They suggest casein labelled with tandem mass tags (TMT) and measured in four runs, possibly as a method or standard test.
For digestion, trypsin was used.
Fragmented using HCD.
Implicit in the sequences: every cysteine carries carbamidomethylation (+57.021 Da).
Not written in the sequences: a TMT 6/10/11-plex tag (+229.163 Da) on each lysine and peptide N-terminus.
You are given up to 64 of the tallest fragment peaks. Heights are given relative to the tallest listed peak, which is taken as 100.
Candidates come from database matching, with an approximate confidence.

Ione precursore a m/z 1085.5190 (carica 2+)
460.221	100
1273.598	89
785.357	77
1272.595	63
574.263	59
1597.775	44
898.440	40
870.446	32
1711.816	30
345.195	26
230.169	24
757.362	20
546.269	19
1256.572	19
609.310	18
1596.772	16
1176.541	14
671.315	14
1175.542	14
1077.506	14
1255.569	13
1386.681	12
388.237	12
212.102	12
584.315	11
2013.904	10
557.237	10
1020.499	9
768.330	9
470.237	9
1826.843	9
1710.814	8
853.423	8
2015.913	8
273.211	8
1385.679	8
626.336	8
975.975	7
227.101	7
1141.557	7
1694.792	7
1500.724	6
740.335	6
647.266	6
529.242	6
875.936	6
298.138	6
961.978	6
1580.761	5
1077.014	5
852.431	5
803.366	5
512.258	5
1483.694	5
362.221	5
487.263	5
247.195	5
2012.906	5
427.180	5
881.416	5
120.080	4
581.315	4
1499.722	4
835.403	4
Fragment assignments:
| m/z | ion |
|---|---|
| 647.266 | y6 |
| 803.366 | y7 +R |
| 1175.542 | y10 +PFQ |
| 1272.595 | y11 +P |
| 1385.679 | y12 +L |
| 1499.722 | y13 +N |
| 1596.772 | y14 +P |
| 1710.814 | y15 +N |
| 345.195 | b1 +D |
| 460.221 | b2 +D |
| 574.263 | b3 +N |
| 671.315 | b4 +P |
| 785.357 | b5 +N |
| 898.440 | b6 +L |
| 1255.569 | y11-NH3 |
| 557.237 | b3-NH3 |
| 768.330 | b5-NH3 |
| 881.416 | b6-NH3 |
| 546.269 | a3 |
| 757.362 | a5 |
| 870.446 | a6 |
| 1077.014 | parent-NH3++ |
| 212.102 | int(NP) |
| 227.101 | int(PE) |
| 298.138 | int(PEA) |
| 427.180 | int(PEAE) |
| 470.237 | int(PPFQ) |
| 626.336 | int(PPFQR) |
| 120.080 | imm F |
| 230.169 | whole tag |
| 1176.541 | y10 13C |
| 1256.572 | y11-NH3 13C |
| 1273.598 | y11 13C |
| 1386.681 | y12 13C |
| 1500.724 | y13 13C |
Call: DDNPNLPPFQRPEAEAM
Posterior probability: 99%
Mods: only the fixed ones
Share of listed intensity explained: 74%
Bonds covered: 9 of 16
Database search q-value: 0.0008
Measured neutral mass: 2169.023 Da